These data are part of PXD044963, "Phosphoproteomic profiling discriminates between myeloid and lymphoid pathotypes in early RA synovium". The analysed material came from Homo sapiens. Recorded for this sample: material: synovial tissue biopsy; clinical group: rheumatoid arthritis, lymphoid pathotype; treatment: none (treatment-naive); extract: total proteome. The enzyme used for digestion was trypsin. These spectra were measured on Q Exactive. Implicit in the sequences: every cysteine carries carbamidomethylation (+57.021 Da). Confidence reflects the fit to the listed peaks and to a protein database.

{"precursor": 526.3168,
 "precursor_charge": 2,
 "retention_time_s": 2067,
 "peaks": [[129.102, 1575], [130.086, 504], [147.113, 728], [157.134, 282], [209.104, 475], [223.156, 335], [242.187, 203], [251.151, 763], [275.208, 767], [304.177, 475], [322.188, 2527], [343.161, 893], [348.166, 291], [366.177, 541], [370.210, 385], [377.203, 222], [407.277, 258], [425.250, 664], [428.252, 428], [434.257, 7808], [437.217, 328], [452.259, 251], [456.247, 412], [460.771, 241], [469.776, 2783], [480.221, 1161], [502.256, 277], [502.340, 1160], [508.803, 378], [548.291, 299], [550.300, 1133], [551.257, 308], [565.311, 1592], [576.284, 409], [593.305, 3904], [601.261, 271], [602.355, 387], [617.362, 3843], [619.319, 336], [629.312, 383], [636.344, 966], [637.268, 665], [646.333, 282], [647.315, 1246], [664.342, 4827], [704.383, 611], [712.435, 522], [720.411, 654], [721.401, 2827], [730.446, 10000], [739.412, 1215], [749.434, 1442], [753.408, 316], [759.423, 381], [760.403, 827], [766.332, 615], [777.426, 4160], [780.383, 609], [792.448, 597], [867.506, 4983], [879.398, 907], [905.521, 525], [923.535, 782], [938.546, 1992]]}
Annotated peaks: 129.10 (y_1-H2O); 130.09 (y_1-NH3); 147.11 (y_1); 275.21 (y_2); 348.17 (b_3-H2O); 366.18 (b_3); 437.22 (b_4); 469.78 (y_8++); 502.34 (y_4); 550.30 (b_5); 749.43 (a_7); 759.42 (b_7-H2O); 760.40 (b_7-NH3); 777.43 (b_7); 905.52 (b_8); 938.55 (y_8)
ID: IN(deam)HALLNKK - more likely than not or IN(deam)HALNLKK - less likely
The order of two neighbouring residues is in doubt.
Likely also present: LAHLLASAQK [z=2] - 322.19 (b_3); 617.36 (y_6); 730.45 (y_7); 867.51 (y_8)